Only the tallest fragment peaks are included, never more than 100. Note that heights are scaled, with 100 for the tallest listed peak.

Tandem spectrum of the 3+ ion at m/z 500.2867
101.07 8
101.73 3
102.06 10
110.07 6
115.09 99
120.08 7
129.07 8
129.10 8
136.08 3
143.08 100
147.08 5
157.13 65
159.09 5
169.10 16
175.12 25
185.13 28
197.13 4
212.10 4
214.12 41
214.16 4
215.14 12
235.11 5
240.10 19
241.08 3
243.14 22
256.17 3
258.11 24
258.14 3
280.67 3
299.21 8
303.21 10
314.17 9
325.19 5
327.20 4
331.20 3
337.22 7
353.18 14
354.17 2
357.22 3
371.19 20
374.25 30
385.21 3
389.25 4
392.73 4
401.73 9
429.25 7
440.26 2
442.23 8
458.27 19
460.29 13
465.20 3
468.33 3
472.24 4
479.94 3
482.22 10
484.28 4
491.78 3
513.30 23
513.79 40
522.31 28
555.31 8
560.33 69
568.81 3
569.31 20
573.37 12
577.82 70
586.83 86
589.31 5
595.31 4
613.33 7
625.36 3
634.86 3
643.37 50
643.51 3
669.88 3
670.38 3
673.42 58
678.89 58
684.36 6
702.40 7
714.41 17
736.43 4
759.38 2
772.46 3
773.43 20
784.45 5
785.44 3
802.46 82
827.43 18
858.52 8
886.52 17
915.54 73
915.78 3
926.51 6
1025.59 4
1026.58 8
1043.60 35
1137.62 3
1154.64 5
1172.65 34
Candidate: AAAIEQLEIWAKR 99%
Modified residues: none; Chemical formula: C68H111N19O19; Calculated monoisotopic mass: 1497.8304 Da; Backbone bonds with an ion: 12 of 12; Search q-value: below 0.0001; Species: Nitratidesulfovibrio vulgaris; Observed mass: 1497.838 Da; Residues whose order the peaks leave open: none
Fragment annotation:
imm(Q)	101.07
imm(E)	102.06
a2	115.09
b2	143.08
int. AI-28	157.13
imm(W)	159.09
y1	175.12
int. AI	185.13
b3	214.12
int. IE-28	215.14
int. EQ-18	240.10
int. IE	243.14
int. AAI	256.17
int. EQ	258.11
y4^2	280.67
a4	299.21
y2	303.21
int. AIE	314.17
b4	327.20
y5^2	337.22
int. IEQ-18	353.18
y3-17	357.22
int. IEQ	371.19
y3	374.25
int. AAIE	385.21
y6-18^2	392.73
y6^2	401.73
int. AIEQ	442.23
y7^2	458.27
int. IEQL	484.28
y8-18^2	513.30
y8-17^2	513.79
y8^2	522.31
y4	560.33
y9-18^2	577.82
y9^2	586.83
y10-17^2	634.86
y10^2	643.37
y11-18^2	669.88
y11-17^2	670.38
y5	673.42
y11^2	678.89
y12^2	714.41
y6-18	784.45
y6	802.46
y7	915.54
y8-18	1025.59
y8-17	1026.58
y8	1043.60
y9-18	1154.64
y9	1172.65

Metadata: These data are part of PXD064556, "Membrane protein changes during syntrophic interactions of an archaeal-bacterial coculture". Species in the dataset: Nitratidesulfovibrio vulgaris str. Hildenborough and Methanococcus maripaludis S2. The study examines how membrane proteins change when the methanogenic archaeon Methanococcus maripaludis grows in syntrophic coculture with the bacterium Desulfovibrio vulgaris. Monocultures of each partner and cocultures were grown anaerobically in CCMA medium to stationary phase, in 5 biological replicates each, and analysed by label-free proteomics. Protease used: trypsin. The instrument was Orbitrap Exploris 480, and the fragmentation method was HCD.